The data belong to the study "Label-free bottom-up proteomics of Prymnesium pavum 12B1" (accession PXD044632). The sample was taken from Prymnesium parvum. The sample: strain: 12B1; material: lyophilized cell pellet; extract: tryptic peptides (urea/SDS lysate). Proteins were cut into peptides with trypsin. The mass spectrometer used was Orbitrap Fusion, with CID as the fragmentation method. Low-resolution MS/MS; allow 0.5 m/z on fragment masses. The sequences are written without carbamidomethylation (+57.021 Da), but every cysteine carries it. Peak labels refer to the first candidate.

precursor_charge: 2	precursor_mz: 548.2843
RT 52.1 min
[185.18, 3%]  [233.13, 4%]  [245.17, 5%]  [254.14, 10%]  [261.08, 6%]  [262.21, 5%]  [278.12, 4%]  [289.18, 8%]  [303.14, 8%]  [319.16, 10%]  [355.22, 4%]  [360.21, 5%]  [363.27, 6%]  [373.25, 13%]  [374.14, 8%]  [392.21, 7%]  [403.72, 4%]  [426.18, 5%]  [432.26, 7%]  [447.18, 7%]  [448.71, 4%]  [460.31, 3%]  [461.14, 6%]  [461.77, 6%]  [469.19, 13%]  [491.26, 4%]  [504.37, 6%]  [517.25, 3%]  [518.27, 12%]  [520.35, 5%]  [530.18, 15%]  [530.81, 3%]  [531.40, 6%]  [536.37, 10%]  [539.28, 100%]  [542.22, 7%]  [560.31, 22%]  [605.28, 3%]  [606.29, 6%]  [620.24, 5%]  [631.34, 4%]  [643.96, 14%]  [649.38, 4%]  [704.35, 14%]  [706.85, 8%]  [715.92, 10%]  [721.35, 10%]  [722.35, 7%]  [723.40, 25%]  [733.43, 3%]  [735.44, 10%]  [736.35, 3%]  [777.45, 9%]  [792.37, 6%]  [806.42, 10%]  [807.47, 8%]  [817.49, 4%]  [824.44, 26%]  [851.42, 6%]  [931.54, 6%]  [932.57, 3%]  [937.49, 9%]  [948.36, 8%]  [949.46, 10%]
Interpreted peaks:
mz,ion
245.17,y2-NH3
254.14,b3-H2O
262.21,y2
319.16,y3
355.22,b4-H2O
373.25,b4
447.18,y4
469.19,y8 2+
518.27,b5-H2O
536.37,b5
539.28,parent-H2O 2+
542.22,y5-H2O
560.31,y5
631.34,b6-H2O
649.38,b6
723.40,y6
777.45,b7
806.42,y7-H2O or a8
817.49,b8-NH3
824.44,y7
931.54,b9-H2O
937.49,y8
949.46,b9
Candidates, best first: {"GTLTYLQGDK": "99%"}
Molecular formula: C48H78N12O17 | Theoretical neutral mass: 1094.5608 Da | Mass error: -6.1 ppm | Share of listed intensity explained: 55% | Cleavages seen: 8 of 9 | From protein: Uncharacterized protein (AB1Y20_017240, A0AB34ICK9) | Species: Prymnesium parvum | Neutral mass: 1094.554 Da | Order not fixed by the main ion series: G1-T2